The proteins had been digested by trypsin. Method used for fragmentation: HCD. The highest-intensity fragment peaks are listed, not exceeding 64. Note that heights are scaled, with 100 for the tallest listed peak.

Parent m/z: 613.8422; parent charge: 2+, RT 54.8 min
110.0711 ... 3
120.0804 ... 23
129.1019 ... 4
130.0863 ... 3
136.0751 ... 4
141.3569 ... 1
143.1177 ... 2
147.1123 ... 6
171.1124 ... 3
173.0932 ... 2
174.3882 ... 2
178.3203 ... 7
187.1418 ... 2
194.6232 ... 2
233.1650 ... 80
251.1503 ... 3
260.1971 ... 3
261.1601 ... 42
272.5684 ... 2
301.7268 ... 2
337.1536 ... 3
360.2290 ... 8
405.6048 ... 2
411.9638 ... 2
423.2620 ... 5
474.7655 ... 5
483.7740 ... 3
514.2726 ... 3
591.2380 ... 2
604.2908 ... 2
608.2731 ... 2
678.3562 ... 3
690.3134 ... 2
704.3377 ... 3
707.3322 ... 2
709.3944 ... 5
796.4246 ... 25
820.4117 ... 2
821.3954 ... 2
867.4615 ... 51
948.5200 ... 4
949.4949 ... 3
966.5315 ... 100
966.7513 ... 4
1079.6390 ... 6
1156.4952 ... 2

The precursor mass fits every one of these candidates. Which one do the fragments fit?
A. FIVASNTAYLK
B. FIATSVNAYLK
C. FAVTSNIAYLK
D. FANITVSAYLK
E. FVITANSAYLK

Answer: A

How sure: high, 99%
Explained peaks: y1 = 147.1123, y2 = 260.1971, y3 = 423.2620, y6 = 709.3944, y7 = 796.4246, y8 = 867.4615, y9 = 966.5315, y9^2+ = 483.7740, b2 = 261.1601, b3 = 360.2290, y1-18 = 129.1019, y1-17 = 130.0863, y9-18 = 948.5200, y9-18^2+ = 474.7655, b9-18 = 949.4949, a2 = 233.1650, int. VA-28 = 143.1177, int. VA = 171.1124, int. TA = 173.0932, Imm-F = 120.0804, Imm-Y = 136.0751